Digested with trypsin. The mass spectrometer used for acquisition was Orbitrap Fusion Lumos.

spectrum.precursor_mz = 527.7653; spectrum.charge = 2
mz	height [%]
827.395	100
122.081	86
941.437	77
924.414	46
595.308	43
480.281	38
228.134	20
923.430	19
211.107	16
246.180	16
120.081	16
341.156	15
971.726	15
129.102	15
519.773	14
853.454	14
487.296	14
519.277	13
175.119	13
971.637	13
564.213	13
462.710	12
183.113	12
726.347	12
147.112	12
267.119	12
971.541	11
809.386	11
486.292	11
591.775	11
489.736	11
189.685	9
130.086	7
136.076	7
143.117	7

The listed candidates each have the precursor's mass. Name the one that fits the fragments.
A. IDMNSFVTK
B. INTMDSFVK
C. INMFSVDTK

B: INTMDSFVK.

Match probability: 0.99
What each peak is: 827.395 y7, 941.437 y8, 924.414 y8-NH3, 595.308 y5, 480.281 y4, 228.134 b2, 923.430 y8-H2O, 211.107 b2-NH3, 246.180 y2, 120.081 Imm-F, 129.102 y1-H2O, 462.710 y8-NH3²⁺, 726.347 y6, 147.112 y1, 809.386 y7-H2O, 130.086 y1-NH3